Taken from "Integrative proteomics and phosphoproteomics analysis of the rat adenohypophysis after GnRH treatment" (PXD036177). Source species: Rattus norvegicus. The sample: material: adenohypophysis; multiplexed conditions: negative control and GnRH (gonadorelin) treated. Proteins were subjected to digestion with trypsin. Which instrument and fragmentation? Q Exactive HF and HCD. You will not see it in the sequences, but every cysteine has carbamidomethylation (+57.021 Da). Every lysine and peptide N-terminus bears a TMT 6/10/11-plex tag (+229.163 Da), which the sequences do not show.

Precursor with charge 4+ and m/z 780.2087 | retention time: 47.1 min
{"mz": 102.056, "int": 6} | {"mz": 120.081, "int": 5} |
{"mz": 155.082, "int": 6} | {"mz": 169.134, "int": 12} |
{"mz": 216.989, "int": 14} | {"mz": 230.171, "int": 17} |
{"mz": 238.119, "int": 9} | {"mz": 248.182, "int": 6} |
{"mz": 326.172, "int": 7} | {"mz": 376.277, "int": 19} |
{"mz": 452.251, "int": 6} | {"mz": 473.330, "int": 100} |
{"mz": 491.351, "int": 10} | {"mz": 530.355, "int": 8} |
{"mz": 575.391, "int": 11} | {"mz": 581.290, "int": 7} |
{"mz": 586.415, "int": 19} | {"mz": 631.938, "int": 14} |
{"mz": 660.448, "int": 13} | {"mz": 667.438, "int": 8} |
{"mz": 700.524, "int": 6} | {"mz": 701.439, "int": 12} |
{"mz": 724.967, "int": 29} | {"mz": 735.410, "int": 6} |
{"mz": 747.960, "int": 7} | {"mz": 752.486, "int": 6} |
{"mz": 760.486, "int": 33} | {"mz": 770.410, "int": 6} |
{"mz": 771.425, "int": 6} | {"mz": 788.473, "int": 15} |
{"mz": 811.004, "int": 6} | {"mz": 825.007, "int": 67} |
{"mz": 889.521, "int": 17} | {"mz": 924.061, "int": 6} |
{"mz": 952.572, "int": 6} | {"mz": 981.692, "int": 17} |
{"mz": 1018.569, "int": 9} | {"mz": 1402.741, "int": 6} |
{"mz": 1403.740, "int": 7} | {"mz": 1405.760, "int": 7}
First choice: KLPLAPALGEAEPTGPVETSDLPK
Posterior probability: 0.99
Close rivals: n/a
PTMs: only the fixed ones | Theoretical neutral mass: 3116.7942 Da | Matched intensity: 79% | Bonds covered: 17 of 23 | Protein: Cyclin-K (Ccnk, A1L1L5) | Residues the ladder does not order: K1-L2, P3-A5, P6-A7, P13-T14, P16-V17
Marked peaks:
E immonium 102.06
internal GP 155.08
cleaved tag 230.17
internal PVE 326.17
y_1 376.28
internal PTGPV 452.25
y_2 473.33
b_5 2+ 491.35
b_7 2+ 575.39
y_3 586.42
b_8 2+ 631.94
b_9 2+ 660.45
b_2 700.52
y_4 701.44
b_10 2+ 724.97
y_12 2+ 735.41
b_11 2+ 760.49
y_5 788.47
b_12 2+ 825.01
y_6 889.52
b_14 2+ 924.06
b_15 2+ 952.57
b_5 981.69
y_7 1018.57